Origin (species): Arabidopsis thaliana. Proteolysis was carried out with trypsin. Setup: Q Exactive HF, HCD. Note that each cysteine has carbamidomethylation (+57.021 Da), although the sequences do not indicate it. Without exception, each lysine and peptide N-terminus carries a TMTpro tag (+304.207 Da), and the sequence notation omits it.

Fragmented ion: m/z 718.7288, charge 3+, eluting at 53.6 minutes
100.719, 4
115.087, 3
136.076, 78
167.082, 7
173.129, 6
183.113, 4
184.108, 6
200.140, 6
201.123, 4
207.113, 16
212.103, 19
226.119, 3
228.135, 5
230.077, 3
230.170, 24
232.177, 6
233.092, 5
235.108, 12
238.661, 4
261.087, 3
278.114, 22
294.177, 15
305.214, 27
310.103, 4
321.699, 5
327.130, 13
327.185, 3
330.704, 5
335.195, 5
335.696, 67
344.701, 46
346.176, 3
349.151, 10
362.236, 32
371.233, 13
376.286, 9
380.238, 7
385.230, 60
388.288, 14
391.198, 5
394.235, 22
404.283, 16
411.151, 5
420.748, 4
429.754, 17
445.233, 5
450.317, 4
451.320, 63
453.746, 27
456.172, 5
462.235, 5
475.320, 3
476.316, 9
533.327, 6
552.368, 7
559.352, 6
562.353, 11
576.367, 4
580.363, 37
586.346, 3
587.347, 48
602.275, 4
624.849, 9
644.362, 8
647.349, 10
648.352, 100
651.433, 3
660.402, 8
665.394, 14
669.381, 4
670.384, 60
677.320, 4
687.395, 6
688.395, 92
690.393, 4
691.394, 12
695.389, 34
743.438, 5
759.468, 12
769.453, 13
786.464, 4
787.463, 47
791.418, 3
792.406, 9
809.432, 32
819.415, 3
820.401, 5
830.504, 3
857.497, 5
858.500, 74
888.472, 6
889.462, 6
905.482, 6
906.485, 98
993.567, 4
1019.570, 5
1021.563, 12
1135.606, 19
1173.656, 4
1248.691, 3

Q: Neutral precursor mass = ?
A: (m/z − 1.00728) × 3 = 2153.165 Da.

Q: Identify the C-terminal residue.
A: K = lysine.

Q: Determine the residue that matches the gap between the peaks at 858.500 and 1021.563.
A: Gap: 163.063 | Match: tyrosine (Y) | Residue mass: 163.063

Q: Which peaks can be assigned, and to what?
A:
mz,ion
136.076,imm. Y
173.129,internal TV-CO
183.113,internal TV-H2O
184.108,internal PN-CO
200.140,internal NL-CO
201.123,internal TV
207.113,internal AY-CO
212.103,internal PN
226.119,internal PQ
228.135,internal NL
230.077,internal ND
235.108,internal AY
278.114,internal YN
305.214,tag ion
327.130,internal PND
349.151,internal AYN
362.236,b1
391.198,internal YNL
445.233,y5-NH3^2
451.320,y1
453.746,y5^2
456.172,internal PNDE
462.235,internal AYNL
559.352,a3
562.353,y2-H2O
580.363,y2
587.347,b3
660.402,a4
670.384,b4-H2O
688.395,b4
695.389,y3
759.468,a5
769.453,b5-H2O
787.463,b5
791.418,y4-H2O
792.406,y4-NH3
809.432,y4
830.504,a6
858.500,b6
888.472,y5-H2O
889.462,y5-NH3
906.485,y5
993.567,a7
1019.570,y6
1021.563,b7
1135.606,b8
1248.691,b9

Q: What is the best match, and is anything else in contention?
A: GPQTVAYNLPNDEK
ID confidence: almost certain

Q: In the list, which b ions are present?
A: b1, b3, b4, b5, b6, b7, b8 and b9.

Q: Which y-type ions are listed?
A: y1, y2, y3, y4, y5 and y6.

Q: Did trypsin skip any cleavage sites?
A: Missed cleavages: none.